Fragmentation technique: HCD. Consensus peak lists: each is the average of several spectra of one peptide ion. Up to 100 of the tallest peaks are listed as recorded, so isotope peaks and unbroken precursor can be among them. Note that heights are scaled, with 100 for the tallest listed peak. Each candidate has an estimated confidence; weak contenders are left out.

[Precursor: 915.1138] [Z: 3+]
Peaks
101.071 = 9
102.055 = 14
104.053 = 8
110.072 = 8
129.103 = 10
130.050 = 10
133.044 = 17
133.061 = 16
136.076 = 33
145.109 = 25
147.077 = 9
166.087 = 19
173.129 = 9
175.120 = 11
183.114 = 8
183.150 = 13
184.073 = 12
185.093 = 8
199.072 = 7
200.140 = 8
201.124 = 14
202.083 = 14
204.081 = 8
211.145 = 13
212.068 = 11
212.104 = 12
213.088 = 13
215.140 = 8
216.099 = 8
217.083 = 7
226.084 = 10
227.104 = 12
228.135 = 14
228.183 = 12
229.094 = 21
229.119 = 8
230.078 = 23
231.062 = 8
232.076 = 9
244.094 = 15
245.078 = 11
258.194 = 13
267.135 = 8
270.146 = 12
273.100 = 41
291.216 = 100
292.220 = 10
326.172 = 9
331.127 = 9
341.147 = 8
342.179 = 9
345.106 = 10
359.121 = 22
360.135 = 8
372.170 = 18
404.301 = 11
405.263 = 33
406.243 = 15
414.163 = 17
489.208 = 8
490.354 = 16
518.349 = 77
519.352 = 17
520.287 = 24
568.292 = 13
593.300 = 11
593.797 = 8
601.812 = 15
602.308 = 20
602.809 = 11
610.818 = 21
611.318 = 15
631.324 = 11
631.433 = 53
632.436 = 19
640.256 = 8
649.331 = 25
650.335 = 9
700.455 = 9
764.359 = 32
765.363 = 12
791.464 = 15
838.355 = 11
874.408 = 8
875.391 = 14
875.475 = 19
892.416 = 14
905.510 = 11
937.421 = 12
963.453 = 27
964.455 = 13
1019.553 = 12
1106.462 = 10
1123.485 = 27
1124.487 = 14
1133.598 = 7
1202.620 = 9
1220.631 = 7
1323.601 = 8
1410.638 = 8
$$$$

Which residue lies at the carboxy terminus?
Lysine, K.

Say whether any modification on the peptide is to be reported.
Yes, the peptide has an iTRAQ 4-plex tag on the N-terminus, carbamidomethylation on C5, carbamidomethylation on C14 and an iTRAQ 4-plex tag on K21.

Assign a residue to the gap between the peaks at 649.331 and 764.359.
The gap comes to 115.028. The residue that fits is aspartate (D), residue mass 115.027.

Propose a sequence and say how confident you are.
[+144.1021]-IFLLC[+57.0215]NNNSLSSLC[+57.0215]AQDENDK[+144.1021] (firm)

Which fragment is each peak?
y1	291.216
y2	406.243
y3	520.287
y4	649.331
y5	764.359
y6	892.416
y7	963.453
y8	1123.485
y10	1323.601
y11	1410.638
b1	258.194
b2	405.263
b3	518.349
b4	631.433
b5	791.464
b6	905.510
b7	1019.553
b8	1133.598
b9	1220.631
y4-18	631.324
y6-18	874.408
y6-17	875.391
y8-17	1106.462
b9-18	1202.620
a3	490.354
internal SL-28	173.129
internal SL-18	183.114
internal NS-18	184.073
internal SL	201.124
internal NS	202.083
internal C[+57.0215]A-28	204.081
internal QD-28	216.099
internal DE-28	217.083
internal NN	229.094
internal ND	230.078
internal C[+57.0215]A	232.076
internal QD	244.094
internal DE	245.078
internal DEN	359.121
internal C[+57.0215]AQ	360.135
imm Q	101.071
imm E	102.055
imm C(cam)	133.044
whole tag	145.109
y1 M+1	292.220
b3 M+1	519.352
b4 M+1	632.436
y4 M+1	650.335
y5 M+1	765.363
y7 M+1	964.455
y8 M+1	1124.487

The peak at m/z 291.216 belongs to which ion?
It is y1 at m/z 291.216: the last residue (K), charge 1+.

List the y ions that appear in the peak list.
y1, y2, y3, y4, y5, y6, y7, y8, y10 and y11.

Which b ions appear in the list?
b1, b2, b3, b4, b5, b6, b7, b8 and b9.